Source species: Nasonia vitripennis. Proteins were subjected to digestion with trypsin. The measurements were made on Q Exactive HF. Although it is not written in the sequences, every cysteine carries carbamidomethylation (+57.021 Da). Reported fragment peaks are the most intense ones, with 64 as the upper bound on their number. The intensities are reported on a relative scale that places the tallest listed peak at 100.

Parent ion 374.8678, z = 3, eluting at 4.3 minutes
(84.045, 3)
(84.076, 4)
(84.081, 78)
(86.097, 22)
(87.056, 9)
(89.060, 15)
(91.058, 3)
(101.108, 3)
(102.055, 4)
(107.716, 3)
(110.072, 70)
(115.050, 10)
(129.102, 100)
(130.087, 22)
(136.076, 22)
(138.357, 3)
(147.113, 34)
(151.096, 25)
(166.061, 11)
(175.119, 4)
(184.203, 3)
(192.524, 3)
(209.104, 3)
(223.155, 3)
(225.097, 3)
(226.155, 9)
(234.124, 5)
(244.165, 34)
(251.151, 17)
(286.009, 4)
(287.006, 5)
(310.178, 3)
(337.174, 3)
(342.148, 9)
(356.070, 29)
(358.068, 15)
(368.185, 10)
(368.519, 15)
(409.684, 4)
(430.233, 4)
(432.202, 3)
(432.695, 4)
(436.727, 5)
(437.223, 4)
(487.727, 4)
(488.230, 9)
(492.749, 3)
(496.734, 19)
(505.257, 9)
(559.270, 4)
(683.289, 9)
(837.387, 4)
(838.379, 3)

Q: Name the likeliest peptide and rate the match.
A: LHANKEGEPK
How sure: 99%

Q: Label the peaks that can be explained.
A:
* 147.113 = y1 +K
* 244.165 = y2 +P
* 430.233 = y4 +GE
* 559.270 = y5 +E
* 436.727 = y8²⁺ +ANK
* 505.257 = y9²⁺ +H
* 337.174 = y9³⁺
* 251.151 = b2 +LH
* 129.102 = y1-H2O
* 130.087 = y1-NH3
* 226.155 = y2-H2O
* 223.155 = a2
* 84.045 = imm(E-H2O)
* 84.081 = imm(K-NH3)
* 86.097 = imm(L/I)
* 87.056 = imm(N)
* 101.108 = imm(K)
* 102.055 = imm(E)
* 110.072 = imm(H)